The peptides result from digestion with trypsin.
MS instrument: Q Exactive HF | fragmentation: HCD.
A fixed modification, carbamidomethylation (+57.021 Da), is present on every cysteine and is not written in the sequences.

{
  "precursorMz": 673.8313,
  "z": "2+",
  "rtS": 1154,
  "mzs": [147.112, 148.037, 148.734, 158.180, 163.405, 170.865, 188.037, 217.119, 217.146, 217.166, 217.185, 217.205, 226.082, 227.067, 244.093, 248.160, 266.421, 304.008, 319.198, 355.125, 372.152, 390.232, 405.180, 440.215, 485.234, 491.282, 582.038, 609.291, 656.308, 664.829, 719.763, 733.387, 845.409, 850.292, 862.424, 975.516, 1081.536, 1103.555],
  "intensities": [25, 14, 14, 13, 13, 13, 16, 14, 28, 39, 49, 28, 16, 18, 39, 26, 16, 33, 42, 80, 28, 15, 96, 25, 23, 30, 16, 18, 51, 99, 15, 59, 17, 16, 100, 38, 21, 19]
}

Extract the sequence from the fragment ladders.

Given a precursor m/z of 673.8313 and a charge of 2+, the neutral mass equals 1345.648 Da.

Stepping through the y ions from the C-terminus, beginning from water plus a proton (19.018):
y1 147.112: +128.094 = K
y2 248.160: +101.048 = T
y3 319.198: +71.038 = A
y4 390.232: +71.034 = A
y5 491.282: +101.050 = T
y7 733.387: +242.105 = tentatively N + Q, order unknown
y8 862.424: +129.037 = E
y9 975.516: +113.092 = L/I
y10 1103.555: +128.039 = Q
From the final y ion to the whole peptide (MH+): 243.10 = tentatively D + Q, or E + N, or G + W, order unknown

b series, N-terminal end first, starting from the mass of a proton (1.007):
b2 244.093: +243.086 = tentatively D + Q, or E + N, or G + W, order unknown
b3 372.152: +128.059 = Q
b4 485.234: +113.082 = L/I

Sequence with mass gaps: (243.086 Da)QLE(242.105 Da)TAATK. Mass does not tell L from I, so L stands for either.

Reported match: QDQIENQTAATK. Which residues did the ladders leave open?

Gap 243.086 -> QD (243.086)
Gap 242.105 -> NQ (242.102)
The peptide's calculated mass is 1345.647 Da.

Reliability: 99%
Labelled peaks:
- 147.112: y1
- 226.082: b2-H2O
- 227.067: b2-NH3
- 244.093: b2
- 248.160: y2
- 319.198: y3
- 355.125: b3-NH3
- 372.152: b3
- 390.232: y4
- 485.234: b4
- 491.282: y5
- 664.829: precursor-H2O²⁺
- 733.387: y7
- 845.409: y8-NH3
- 862.424: y8
- 975.516: y9
- 1103.555: y10